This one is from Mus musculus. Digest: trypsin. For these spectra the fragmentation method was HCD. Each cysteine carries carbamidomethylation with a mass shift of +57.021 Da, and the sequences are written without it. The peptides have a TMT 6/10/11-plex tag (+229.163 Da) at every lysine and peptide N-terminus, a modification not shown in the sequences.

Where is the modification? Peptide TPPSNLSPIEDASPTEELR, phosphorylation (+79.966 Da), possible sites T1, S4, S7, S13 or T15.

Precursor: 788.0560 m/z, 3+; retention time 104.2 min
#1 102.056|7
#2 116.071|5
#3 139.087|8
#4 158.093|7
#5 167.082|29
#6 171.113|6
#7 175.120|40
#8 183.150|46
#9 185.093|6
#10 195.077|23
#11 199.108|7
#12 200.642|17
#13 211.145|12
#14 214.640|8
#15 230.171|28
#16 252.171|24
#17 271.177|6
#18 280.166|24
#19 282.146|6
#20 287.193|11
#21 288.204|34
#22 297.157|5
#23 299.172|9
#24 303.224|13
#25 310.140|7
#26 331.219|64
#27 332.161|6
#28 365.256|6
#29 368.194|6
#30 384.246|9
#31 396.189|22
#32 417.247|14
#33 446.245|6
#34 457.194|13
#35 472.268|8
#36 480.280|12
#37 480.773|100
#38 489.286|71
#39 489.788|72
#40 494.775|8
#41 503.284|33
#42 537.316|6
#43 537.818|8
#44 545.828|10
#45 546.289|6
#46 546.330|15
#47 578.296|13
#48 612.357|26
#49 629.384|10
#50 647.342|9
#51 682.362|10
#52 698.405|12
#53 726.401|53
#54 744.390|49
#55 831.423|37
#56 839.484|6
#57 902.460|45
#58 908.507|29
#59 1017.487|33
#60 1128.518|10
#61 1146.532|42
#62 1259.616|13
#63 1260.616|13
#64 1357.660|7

The signal assigned to b4 at 612.357, b5 at 726.401 and b6 at 839.484 is compatible with S7 and not with S4. The site that agrees with b1 at 331.219, b4 at 612.357 and b5 at 726.401 is S7 and not T1. Take y7 at 831.423, y8 at 902.460 and y10 at 1146.532: this evidence fits S7 and not S13. The modification is located at S7, i.e. TPPSNLS(ph)PIEDASPTEELR.

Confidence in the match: 99%
Annotation: 102.056 immonium E, 158.093 y1-NH3, 167.082 internal PS-H2O, 171.113 internal PT-CO, 175.120 y1, 183.150 internal PI-CO, 185.093 internal PS, 199.108 internal PT, 211.145 internal PI, 230.171 whole tag, 271.177 y2-NH3, 282.146 internal PPS, 288.204 y2, 303.224 a1, 331.219 b1, 396.189 internal PPSN, 417.247 y3, 457.194 internal PTEE, 546.289 y4, 612.357 b4, 647.342 y5, 698.405 a5, 726.401 b5, 744.390 y6, 831.423 y7, 839.484 b6, 902.460 y8, 908.507 b7-H3PO4, 1017.487 y9, 1128.518 y10-H2O, 1146.532 y10, 1259.616 y11, 1260.616 y11 isotope